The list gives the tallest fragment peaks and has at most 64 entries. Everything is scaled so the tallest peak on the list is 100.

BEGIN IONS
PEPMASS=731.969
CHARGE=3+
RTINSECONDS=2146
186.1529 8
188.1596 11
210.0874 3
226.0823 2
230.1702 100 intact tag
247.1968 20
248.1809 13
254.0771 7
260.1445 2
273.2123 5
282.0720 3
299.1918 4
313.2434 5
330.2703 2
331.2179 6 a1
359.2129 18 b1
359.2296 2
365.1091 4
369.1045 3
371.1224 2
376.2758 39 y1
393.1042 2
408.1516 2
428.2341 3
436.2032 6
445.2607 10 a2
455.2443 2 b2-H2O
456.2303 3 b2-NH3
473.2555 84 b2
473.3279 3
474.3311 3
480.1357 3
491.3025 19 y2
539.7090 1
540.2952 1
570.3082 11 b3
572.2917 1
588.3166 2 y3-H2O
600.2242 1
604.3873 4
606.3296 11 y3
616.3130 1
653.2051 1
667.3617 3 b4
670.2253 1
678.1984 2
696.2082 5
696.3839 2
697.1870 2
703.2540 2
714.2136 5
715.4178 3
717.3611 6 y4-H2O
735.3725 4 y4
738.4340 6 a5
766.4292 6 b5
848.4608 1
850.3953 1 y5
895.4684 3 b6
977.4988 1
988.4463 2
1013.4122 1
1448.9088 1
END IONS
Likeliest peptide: (+229.16)-ENPPVEDS(+79.97)S(+79.97)DEDDK(+229.16) [99%]
Mods: a TMT 6/10/11-plex tag on the N-terminus, phosphorylation on S8, phosphorylation on S9 and a TMT 6/10/11-plex tag on K14; Formula: C78[13C]8H136N18[15N]2O42P2; Intensity explained: 68%; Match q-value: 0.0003; Protein: Dolichyl-diphosphooligosaccharide--protein glycosyltransferase subunit STT3B (STT3B, Q8TCJ2); Residues the ladder does not order: D7-S9

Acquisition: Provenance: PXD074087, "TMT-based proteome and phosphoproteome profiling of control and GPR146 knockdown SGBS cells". The material is from Homo sapiens. The study asks how the orphan receptor GPR146 shapes protein abundance and phosphorylation signalling in human SGBS preadipocytes. Control and GPR146 knockdown cells (three replicates each) were multiplexed with TMT6plex and analysed as total proteome input and as TiO2-enriched phosphopeptides, each fractionated by high-pH reversed phase. The sample: strain: SGBS; material: preadipocyte cells; extract: TiO2-enriched phosphopeptides; multiplexed conditions: control and GPR146 knockdown, 3 replicates each. Digest: trypsin. Acquired on Orbitrap Fusion Lumos with HCD.